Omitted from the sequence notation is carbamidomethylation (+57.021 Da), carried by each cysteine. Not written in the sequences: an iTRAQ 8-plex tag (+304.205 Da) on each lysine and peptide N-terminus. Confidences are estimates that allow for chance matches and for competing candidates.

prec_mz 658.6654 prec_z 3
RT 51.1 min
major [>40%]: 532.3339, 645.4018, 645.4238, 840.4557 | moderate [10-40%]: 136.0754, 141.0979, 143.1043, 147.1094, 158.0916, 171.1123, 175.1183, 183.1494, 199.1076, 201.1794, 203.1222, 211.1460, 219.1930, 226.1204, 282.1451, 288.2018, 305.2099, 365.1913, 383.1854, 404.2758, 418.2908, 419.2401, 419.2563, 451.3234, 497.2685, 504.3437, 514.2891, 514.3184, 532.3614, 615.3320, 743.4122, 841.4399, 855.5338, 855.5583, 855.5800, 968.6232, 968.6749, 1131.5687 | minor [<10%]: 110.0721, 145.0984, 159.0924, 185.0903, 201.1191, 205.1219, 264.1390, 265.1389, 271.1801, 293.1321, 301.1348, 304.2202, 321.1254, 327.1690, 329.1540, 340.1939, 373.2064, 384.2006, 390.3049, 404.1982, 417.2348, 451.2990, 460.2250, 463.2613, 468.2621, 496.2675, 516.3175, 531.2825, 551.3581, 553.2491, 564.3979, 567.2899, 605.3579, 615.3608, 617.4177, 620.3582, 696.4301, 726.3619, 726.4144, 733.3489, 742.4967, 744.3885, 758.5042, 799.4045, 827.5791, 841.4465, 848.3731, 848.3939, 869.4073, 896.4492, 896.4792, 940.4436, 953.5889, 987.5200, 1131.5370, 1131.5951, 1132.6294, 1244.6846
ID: VFSFDLLDSDGGEIR
Confidence: 0.90
Modified residues: only the fixed ones | Calculated mass: 1973.0049 Da | Mass error: -15.4 ppm | Share of listed intensity explained: 11% | Backbone bonds with an ion: 7 of 14
Identified fragments:
288.2018	y(2)
175.1183	y(1)
305.2099	whole tag
404.2758	b(1)
158.0916	y(1)-NH3
531.2825	y(5)
271.1801	y(2)-NH3
551.3581	b(2)
733.3489	y(7)
848.3731	y(8)

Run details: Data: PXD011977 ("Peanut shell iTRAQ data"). The sample was prepared from Arachis hypogaea. Sample details: run type: fraction series; material: shell; extract: high-pH reversed-phase peptide fraction; itraq channels: mixed treatment conditions. Cleavage enzyme: trypsin. Acquired on TripleTOF 5600.